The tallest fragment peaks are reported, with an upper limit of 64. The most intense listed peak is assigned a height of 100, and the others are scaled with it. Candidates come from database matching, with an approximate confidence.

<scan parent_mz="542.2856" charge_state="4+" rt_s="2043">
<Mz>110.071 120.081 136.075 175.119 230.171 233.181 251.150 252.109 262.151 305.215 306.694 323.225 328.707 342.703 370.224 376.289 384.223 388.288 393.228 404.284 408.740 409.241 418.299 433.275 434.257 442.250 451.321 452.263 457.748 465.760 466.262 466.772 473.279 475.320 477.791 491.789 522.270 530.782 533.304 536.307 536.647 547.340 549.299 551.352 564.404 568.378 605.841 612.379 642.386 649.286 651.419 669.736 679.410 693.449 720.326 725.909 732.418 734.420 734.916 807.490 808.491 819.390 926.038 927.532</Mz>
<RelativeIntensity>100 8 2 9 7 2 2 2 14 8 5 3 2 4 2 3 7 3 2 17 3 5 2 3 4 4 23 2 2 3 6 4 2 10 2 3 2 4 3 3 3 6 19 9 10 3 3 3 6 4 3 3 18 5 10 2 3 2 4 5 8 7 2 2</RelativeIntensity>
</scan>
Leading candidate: (+304.21)-VAHVDGVDLHVANTGDSR
Estimated probability: 99%
Not ruled out: n/a
Calculated monoisotopic mass: 2165.1150 Da | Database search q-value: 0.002 | Taxon: Homo sapiens | Observed mass: 2165.113 Da
Fragment annotation: y1 175.119, y2 262.151, y6 649.286, y7 720.326, y8 819.390, b1 404.284, b2 475.320, b3 612.379, b3 2+ 306.694, b6 2+ 442.250, b7 2+ 491.789, b8 2+ 549.299, b9 2+ 605.841, a1 376.289, internal LH 251.150, Imm-H 110.071, cleaved tag 305.215

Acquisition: Species sampled: Homo sapiens. Experimental condition: material: cells. Peptides were produced with trypsin as the protease. Which fragmentation method? HCD.